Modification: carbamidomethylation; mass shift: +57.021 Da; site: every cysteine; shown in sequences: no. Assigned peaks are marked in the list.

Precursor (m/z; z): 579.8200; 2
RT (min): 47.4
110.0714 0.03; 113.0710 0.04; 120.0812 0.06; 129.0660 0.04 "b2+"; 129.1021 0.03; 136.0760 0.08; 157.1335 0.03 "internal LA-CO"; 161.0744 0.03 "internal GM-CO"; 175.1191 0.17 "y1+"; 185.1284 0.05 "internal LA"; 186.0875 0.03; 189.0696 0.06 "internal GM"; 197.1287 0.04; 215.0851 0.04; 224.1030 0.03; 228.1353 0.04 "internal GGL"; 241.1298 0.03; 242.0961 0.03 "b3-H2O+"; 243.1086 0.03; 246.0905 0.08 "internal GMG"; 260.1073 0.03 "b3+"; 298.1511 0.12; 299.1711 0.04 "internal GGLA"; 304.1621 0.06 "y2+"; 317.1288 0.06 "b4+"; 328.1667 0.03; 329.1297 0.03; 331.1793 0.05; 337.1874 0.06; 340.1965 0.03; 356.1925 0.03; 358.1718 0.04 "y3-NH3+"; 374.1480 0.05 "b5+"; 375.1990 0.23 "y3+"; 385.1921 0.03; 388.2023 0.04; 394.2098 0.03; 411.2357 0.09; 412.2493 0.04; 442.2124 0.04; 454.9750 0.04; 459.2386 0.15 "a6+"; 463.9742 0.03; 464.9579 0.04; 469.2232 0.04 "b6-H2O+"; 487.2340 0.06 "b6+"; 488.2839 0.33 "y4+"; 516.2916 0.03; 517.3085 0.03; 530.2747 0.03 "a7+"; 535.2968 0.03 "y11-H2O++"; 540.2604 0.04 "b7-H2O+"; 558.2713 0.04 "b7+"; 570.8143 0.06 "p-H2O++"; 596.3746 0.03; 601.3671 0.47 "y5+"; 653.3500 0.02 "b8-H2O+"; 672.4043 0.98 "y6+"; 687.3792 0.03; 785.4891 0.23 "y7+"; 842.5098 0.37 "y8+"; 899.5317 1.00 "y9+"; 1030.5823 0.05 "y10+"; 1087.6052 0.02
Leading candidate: AGMGGLALIAER (99%)
Modifications: none
Explained intensity: 79%
Bonds covered: 10 of 11
Order not fixed by the main ion series: A1-G2

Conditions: Source organism: Homo sapiens. The peptide ions were fragmented by HCD.